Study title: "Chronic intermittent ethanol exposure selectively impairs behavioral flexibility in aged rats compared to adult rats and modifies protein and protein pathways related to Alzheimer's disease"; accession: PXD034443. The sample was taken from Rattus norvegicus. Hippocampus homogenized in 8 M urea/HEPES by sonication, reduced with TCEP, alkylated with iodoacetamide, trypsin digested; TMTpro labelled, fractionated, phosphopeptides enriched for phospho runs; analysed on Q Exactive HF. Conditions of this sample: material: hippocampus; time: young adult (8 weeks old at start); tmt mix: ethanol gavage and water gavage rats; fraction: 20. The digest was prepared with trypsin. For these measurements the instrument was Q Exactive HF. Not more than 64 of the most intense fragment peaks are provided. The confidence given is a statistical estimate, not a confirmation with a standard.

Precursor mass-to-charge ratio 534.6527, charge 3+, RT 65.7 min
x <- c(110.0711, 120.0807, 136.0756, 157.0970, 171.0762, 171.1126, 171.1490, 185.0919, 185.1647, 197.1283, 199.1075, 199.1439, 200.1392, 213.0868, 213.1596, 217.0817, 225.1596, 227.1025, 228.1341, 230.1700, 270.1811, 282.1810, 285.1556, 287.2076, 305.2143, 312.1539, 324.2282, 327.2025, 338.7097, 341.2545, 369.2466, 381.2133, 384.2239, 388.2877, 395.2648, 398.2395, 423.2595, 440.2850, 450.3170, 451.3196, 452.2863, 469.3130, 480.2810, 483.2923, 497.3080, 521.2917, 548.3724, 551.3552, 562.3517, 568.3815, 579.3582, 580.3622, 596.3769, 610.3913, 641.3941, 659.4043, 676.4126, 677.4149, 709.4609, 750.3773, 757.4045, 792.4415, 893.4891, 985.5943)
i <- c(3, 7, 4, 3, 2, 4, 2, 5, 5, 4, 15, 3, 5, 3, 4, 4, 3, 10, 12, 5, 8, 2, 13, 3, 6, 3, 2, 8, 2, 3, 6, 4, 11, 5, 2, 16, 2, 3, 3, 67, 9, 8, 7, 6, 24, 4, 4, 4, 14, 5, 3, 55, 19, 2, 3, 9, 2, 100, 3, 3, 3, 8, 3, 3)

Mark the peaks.
451.3196 y1
580.3622 y2
677.4149 y3
792.4415 y4
893.4891 y5
171.1126 b2
270.1811 b3
398.2395 b4
497.3080 b5
596.3769 b6
709.4609 b7
562.3517 y2-H2O
659.4043 y3-H2O
381.2133 b4-NH3
480.2810 b5-NH3
469.3130 a5
568.3815 a6
157.0970 GV internal
171.1490 VV-CO internal
185.0919 DP-CO internal
185.1647 VI-CO internal
199.1075 PE-CO internal
199.1439 VV internal
200.1392 VQ-CO internal
213.0868 DP internal
213.1596 VI internal
217.0817 TD internal
227.1025 PE internal
228.1341 VQ internal
285.1556 GVQ internal
327.2025 VQV internal
384.2239 GVQV internal
440.2850 QVVI internal
305.2143 whole tag

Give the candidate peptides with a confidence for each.
LGVQVVITDPEK(+304.21) 99%

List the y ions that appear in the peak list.
y1, y2, y3, y4 and y5.